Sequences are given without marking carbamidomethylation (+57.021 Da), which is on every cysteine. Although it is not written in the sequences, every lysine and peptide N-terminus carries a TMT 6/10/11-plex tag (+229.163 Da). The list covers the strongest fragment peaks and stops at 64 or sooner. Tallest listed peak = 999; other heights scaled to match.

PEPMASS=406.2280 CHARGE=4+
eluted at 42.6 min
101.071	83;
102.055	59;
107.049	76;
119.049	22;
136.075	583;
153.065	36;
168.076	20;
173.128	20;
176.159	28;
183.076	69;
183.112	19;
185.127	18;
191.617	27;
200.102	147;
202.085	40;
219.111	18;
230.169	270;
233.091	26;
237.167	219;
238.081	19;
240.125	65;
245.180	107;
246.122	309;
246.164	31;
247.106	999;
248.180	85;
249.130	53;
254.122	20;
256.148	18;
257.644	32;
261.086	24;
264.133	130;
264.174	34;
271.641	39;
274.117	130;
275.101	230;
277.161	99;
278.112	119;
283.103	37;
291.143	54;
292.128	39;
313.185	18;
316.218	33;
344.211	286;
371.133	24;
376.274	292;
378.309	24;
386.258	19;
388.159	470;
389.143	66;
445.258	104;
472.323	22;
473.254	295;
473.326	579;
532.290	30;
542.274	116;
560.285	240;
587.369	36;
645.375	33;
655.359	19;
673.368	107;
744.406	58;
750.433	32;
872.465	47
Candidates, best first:
1. NESLAQYNPK	0.99
Formula: C66[13C]8H118N16[15N]2O22; Share of listed intensity explained: 54%; Backbone bonds with an ion: 9 of 9; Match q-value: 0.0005; From protein: Phosphatidylinositol 3-kinase regulatory subunit alpha (Pik3r1, P26450); Organism: Mus musculus; Observed mass: 1620.883 Da; Order taken from the database: none
Interpreted peaks:
101.071	83 [imm(Q)];
102.055	59 [imm(E)];
107.049	76 [?];
119.049	22 [?];
136.075	583 [imm(Y)];
153.065	36 [?];
168.076	20 [?];
173.128	20 [?];
176.159	28 [?];
183.076	69 [?];
183.112	19 [?];
185.127	18 [LA internal];
191.617	27 [?];
200.102	147 [AQ internal];
202.085	40 [?];
219.111	18 [?];
230.169	270 [whole tag];
233.091	26 [?];
237.167	219 [y2++];
238.081	19 [?];
240.125	65 [?];
245.180	107 [?];
246.122	309 [?];
246.164	31 [?];
247.106	999 [?];
248.180	85 [?];
249.130	53 [?];
254.122	20 [?];
256.148	18 [?];
257.644	32 [?];
261.086	24 [?];
264.133	130 [QY-CO internal];
264.174	34 [?];
271.641	39 [?];
274.117	130 [?];
275.101	230 [?];
277.161	99 [?];
278.112	119 [YN internal];
283.103	37 [?];
291.143	54 [?];
292.128	39 [QY internal];
313.185	18 [LAQ internal];
316.218	33 [a1];
344.211	286 [b1];
371.133	24 [?];
376.274	292 [y1];
378.309	24 [?];
386.258	19 [?];
388.159	470 [?];
389.143	66 [?];
445.258	104 [a2];
472.323	22 [?];
473.254	295 [b2];
473.326	579 [y2];
532.290	30 [a3];
542.274	116 [b3-H2O];
560.285	240 [b3];
587.369	36 [y3];
645.375	33 [a4];
655.359	19 [b4-H2O];
673.368	107 [b4];
744.406	58 [b5];
750.433	32 [y4];
872.465	47 [b6]

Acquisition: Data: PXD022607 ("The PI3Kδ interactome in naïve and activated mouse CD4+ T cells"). Source species: Mus musculus. Sample details: material: CD4+ T cell blasts; extract: streptavidin affinity purification; mixed: p110δ-AviTag vs control pull-down, unstimulated vs TCR-stimulated. Protein digestion was performed with trypsin. Spectra were acquired by HCD fragmentation; the instrument was Q Exactive Plus.